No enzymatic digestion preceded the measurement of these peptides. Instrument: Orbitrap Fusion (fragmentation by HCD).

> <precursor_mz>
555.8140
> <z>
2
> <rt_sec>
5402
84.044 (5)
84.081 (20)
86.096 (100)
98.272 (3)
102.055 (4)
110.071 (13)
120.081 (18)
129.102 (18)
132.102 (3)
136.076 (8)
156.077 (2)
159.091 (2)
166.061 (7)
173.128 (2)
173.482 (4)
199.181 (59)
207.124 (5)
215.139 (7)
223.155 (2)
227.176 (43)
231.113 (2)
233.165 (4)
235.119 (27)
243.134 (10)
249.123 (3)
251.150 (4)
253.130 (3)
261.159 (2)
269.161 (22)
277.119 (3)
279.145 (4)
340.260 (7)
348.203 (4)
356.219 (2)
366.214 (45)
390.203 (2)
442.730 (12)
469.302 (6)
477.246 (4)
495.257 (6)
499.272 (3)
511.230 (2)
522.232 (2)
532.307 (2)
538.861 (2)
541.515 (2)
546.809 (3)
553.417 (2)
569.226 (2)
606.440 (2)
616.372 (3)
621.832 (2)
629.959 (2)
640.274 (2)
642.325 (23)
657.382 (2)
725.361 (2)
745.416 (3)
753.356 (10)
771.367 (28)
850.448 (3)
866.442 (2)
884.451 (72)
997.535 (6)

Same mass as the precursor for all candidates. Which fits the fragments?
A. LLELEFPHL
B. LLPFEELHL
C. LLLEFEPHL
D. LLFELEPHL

C fits best.

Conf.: 0.99
Identified fragments:
86.096	imm. L/I
884.451	y7
199.181	a2
366.214	y3
227.176	b2
771.367	y6
235.119	int. PH
642.325	y5
269.161	y2
120.081	imm. F
110.071	imm. H
442.730	y7++
753.356	y6-H2O
243.134	int. LE
215.139	int. LE-CO
340.260	b3
495.257	y4
997.535	y8
469.302	b4
207.124	int. PH-CO
84.044	imm. E-H2O
251.150	y2-H2O
477.246	y4-H2O
102.055	imm. E
348.203	y3-H2O
132.102	y1
249.123	int. EF-CO
616.372	b5
546.809	p-H2O++
277.119	int. EF
745.416	b6
499.272	y8++
866.442	y7-H2O
356.219	int. LLE
390.203	int. LEF
511.230	int. FEPH